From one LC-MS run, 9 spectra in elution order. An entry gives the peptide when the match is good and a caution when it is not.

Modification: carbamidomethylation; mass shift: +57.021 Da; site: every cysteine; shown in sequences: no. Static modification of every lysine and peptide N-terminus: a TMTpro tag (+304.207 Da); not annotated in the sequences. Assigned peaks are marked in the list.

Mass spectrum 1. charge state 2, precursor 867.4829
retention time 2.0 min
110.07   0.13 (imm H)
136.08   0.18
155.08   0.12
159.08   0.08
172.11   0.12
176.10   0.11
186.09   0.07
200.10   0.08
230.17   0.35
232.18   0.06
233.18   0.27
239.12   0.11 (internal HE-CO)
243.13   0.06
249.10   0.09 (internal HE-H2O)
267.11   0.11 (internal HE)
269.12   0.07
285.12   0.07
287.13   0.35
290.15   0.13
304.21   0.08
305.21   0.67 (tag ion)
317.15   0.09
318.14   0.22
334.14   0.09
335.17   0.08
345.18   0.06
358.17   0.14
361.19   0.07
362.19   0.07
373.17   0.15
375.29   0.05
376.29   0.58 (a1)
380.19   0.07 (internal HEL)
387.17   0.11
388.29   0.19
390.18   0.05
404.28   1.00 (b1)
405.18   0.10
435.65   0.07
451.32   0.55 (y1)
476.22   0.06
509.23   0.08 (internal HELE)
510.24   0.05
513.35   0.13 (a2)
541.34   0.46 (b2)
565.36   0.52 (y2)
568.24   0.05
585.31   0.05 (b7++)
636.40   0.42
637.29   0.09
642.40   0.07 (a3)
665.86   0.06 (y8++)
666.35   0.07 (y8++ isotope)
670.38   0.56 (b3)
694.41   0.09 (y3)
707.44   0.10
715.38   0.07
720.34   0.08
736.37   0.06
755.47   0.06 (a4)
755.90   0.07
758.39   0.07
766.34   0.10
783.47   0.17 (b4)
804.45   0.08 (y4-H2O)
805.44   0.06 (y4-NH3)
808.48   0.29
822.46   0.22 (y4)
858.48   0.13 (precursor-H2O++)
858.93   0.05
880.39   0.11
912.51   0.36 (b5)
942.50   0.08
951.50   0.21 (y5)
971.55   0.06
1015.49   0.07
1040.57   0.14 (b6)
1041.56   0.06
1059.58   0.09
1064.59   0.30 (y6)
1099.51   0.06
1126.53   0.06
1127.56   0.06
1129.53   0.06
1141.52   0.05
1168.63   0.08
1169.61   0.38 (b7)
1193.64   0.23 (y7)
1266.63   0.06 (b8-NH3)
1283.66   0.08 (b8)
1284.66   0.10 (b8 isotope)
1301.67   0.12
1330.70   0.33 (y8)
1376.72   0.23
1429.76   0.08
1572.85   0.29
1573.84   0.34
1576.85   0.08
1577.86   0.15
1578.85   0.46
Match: VHELEQQ[Deamidated]NK (95%)

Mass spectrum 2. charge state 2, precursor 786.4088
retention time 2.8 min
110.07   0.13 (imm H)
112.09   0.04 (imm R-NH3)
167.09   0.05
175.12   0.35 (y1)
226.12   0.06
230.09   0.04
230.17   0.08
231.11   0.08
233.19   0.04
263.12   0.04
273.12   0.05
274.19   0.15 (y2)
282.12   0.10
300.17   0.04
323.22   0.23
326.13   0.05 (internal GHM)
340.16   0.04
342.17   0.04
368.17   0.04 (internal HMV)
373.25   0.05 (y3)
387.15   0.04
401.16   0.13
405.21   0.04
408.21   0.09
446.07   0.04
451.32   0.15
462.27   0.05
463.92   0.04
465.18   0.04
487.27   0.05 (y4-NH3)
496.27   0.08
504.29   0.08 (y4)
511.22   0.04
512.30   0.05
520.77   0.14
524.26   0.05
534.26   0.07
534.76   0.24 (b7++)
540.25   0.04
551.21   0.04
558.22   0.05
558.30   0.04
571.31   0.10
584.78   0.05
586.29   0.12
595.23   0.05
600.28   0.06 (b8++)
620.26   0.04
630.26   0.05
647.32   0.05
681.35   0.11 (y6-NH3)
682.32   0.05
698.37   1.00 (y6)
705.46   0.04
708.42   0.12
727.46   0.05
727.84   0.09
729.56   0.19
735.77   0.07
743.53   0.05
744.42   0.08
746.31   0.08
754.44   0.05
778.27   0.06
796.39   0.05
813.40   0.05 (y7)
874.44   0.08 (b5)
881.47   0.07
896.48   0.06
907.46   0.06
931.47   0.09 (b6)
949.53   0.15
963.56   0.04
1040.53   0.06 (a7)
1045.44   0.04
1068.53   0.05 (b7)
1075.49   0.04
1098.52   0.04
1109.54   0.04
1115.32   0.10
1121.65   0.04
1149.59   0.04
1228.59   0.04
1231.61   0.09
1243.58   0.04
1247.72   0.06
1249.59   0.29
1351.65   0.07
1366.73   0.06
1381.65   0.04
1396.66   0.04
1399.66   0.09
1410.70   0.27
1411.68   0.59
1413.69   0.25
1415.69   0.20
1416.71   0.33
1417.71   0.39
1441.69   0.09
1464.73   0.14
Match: Q[Ammonia-loss]ETLDGHMVVR (65%); alternatively none of these (35%)

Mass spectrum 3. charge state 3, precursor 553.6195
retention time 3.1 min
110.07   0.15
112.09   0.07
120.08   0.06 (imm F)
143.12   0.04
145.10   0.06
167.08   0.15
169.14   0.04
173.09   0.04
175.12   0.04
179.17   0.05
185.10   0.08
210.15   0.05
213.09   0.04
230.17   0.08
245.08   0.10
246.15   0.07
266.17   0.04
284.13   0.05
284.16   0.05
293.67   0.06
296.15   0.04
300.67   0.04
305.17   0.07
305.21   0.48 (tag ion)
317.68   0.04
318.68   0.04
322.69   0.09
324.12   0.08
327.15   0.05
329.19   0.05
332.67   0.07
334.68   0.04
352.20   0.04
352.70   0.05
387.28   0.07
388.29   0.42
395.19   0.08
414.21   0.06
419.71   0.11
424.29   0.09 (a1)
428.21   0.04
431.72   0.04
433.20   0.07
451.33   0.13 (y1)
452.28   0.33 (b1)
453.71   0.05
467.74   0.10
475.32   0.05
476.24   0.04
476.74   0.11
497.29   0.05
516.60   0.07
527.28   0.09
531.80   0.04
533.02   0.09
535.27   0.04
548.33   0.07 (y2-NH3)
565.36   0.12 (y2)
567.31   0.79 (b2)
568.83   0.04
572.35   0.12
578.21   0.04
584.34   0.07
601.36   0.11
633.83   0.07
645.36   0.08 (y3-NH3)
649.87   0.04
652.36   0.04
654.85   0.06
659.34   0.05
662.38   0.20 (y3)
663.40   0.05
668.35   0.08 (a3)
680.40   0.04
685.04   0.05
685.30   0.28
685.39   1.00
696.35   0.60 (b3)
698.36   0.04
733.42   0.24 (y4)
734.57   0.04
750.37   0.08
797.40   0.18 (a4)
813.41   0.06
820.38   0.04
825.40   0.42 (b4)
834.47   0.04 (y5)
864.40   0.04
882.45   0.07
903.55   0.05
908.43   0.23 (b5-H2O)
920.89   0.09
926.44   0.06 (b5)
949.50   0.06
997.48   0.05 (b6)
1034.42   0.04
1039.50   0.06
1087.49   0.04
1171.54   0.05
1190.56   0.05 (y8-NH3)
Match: FDEETAN[Ammonia-loss]NK (65%); alternatively FDEETANN[Ammonia-loss]K (5%); alternatively none of these (30%)
Same sequence; the site is what is uncertain.

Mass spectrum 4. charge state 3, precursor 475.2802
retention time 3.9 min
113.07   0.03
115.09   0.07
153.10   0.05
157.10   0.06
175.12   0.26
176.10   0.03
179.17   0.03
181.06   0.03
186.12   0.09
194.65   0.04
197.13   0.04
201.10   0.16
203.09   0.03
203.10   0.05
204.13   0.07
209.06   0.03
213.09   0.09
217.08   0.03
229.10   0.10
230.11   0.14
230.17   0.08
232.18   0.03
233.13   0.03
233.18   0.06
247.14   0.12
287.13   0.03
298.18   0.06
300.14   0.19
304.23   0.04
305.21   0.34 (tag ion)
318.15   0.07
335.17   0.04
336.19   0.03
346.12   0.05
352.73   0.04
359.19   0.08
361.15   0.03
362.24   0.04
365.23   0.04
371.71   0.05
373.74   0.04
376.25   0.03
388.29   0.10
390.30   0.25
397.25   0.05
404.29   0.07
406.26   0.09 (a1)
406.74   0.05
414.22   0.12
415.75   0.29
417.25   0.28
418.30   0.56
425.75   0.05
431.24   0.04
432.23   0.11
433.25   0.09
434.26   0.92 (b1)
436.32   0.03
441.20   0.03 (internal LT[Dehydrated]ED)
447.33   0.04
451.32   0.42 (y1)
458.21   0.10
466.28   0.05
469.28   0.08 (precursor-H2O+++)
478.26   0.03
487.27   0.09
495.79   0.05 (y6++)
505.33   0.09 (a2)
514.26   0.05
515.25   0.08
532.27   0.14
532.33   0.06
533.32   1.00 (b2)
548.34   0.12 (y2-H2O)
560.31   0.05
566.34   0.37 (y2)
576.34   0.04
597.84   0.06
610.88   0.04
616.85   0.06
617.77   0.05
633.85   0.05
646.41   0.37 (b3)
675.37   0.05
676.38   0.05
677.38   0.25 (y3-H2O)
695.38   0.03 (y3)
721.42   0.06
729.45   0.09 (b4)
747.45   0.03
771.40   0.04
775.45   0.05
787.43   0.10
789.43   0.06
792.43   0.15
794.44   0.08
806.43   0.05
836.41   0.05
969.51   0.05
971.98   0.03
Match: EVLT[Dehydrated]EDK (65%); alternatively EVLTE[Dehydrated]DK (25%); alternatively none of these (10%)
Same sequence; the site is what is uncertain.

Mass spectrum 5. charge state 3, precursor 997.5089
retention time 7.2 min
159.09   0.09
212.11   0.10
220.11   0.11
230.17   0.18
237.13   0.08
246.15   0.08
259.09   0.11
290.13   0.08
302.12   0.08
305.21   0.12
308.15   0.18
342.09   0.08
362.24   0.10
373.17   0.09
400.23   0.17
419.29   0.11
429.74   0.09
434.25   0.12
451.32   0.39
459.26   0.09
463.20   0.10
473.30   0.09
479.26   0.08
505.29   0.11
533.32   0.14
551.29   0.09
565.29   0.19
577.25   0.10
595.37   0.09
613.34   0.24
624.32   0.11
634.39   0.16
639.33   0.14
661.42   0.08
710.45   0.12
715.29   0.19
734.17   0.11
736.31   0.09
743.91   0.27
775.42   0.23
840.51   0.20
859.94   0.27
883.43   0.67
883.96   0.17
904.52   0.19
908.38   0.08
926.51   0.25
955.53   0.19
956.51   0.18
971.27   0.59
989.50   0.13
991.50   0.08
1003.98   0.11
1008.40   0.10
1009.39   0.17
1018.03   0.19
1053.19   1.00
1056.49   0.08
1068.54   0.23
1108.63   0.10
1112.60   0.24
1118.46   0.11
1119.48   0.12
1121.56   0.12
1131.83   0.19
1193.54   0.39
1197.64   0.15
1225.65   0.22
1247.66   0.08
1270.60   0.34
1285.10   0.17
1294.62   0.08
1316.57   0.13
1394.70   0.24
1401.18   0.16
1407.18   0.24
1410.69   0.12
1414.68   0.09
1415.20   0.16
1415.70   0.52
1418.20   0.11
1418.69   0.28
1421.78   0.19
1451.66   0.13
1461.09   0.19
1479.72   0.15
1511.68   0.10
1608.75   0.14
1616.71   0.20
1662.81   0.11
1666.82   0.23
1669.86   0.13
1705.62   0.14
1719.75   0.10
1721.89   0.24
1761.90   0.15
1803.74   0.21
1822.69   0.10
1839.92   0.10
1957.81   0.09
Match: no peptide assigned

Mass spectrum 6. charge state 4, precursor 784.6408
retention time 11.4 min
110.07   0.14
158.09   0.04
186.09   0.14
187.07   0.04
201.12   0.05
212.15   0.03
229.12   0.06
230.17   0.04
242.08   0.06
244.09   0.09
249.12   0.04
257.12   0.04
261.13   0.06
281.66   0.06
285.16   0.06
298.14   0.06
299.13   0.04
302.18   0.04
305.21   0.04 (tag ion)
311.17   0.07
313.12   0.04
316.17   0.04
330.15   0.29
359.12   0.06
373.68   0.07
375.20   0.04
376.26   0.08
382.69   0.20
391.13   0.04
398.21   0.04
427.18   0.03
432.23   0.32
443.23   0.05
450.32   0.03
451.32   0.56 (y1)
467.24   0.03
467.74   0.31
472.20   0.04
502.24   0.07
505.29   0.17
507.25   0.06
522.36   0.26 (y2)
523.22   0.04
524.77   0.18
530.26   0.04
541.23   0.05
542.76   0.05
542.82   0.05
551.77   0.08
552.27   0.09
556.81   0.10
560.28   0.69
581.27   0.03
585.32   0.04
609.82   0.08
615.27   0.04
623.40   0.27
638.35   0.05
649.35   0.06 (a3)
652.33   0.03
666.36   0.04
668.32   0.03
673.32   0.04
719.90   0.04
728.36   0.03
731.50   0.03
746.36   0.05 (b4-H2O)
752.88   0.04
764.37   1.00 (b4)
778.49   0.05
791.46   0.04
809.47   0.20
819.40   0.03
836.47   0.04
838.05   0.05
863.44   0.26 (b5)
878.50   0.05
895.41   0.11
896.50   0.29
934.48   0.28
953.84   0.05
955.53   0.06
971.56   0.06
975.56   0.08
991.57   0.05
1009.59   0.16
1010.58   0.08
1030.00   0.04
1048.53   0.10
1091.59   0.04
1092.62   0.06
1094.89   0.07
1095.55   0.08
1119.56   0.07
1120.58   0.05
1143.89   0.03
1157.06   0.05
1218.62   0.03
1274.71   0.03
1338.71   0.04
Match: QEDSVTELTVEDSGESLEDLMAK at M+2 (60%); alternatively none of these (40%)

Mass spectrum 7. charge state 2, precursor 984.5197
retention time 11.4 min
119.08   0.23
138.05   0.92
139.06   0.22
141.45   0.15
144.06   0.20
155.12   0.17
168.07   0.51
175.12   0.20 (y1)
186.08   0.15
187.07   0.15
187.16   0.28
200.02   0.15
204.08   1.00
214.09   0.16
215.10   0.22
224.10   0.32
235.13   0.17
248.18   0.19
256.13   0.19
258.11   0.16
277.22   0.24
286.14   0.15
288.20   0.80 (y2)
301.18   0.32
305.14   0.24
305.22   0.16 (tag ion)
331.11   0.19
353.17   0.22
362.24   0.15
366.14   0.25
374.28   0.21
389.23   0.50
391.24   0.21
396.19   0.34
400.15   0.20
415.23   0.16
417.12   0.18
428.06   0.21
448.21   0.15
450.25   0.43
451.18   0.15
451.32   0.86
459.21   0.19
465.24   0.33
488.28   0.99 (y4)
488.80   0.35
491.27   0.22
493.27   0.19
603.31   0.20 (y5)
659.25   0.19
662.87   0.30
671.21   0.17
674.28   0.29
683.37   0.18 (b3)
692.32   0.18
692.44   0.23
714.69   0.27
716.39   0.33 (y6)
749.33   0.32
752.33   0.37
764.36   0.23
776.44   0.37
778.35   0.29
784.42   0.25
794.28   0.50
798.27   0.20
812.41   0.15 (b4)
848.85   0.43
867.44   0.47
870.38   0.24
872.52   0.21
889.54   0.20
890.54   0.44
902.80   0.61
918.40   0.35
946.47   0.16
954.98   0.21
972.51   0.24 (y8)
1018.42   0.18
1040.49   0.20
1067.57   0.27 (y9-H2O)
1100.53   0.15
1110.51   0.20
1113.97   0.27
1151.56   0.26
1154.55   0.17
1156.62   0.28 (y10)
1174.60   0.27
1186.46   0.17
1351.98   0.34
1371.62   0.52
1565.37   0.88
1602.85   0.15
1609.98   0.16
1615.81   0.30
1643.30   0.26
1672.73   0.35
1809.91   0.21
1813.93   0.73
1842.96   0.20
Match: SYQEAIQQLDAELR (85%); alternatively none of these (15%)

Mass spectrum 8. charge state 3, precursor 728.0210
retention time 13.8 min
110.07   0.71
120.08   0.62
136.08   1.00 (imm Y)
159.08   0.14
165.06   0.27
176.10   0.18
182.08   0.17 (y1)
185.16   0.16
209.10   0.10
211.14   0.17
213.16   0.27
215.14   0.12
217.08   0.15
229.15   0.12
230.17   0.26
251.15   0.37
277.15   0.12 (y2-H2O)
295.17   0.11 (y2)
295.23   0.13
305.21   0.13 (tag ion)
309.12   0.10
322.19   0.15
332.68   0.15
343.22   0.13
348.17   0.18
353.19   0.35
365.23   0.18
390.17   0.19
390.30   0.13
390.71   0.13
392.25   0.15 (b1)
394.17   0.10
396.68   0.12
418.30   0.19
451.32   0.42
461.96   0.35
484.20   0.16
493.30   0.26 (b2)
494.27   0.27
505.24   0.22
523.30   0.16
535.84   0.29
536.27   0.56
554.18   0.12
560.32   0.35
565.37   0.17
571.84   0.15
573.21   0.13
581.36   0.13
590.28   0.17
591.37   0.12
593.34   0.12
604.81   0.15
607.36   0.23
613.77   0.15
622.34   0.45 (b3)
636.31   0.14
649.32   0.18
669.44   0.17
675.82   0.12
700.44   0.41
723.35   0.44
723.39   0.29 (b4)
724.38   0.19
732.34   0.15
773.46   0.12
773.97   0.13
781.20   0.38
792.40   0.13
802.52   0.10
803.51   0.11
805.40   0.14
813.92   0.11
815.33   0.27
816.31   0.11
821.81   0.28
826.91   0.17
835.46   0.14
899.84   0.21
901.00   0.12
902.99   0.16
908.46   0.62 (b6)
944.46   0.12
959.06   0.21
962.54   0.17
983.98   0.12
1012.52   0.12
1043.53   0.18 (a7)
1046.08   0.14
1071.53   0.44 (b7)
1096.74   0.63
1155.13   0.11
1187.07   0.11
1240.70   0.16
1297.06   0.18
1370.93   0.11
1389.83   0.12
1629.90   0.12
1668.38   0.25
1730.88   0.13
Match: STETGQYLAMDTDGLLY (95%)

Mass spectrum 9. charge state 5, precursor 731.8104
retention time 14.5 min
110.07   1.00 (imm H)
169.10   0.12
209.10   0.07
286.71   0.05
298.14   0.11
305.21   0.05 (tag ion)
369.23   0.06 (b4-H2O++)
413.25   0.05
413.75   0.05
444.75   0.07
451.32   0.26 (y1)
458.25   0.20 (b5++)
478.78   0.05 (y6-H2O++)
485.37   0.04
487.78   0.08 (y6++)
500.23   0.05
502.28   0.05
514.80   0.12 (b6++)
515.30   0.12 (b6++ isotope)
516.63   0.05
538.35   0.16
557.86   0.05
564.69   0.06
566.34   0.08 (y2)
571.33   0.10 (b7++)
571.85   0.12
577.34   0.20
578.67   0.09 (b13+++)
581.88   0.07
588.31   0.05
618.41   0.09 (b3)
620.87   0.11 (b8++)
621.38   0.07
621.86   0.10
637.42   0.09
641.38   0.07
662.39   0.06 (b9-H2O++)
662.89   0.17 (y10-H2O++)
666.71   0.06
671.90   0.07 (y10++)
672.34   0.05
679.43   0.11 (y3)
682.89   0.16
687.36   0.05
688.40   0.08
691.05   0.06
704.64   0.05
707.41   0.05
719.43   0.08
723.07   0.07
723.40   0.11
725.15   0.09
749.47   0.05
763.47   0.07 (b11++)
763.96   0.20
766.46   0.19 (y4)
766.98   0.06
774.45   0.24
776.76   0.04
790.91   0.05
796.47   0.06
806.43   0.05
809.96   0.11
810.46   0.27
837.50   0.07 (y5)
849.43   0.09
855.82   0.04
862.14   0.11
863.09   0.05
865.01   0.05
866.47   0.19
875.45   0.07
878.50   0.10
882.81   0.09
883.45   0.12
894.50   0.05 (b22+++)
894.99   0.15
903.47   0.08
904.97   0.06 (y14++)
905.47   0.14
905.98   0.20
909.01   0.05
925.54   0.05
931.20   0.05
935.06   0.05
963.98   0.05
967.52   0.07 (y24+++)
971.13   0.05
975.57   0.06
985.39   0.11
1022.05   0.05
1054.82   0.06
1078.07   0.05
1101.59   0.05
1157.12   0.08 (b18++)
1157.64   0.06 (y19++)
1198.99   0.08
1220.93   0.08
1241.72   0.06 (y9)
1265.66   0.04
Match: LLSHCLLVTLAAHLPAEFTPAVHASLDK plus a sodium ion in place of a proton (+21.982 Da), site not determined (90%)

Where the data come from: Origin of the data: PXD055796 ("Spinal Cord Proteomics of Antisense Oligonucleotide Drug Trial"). The material is from Homo sapiens. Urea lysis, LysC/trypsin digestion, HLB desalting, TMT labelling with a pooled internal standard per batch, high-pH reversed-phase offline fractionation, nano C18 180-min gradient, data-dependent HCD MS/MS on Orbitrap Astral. Sample conditions: run type: fraction series; material: spinal cord tissue; extract: high-pH reversed-phase peptide fraction; fraction: 56. Digestion was done with trypsin. Setup: Orbitrap Astral, HCD.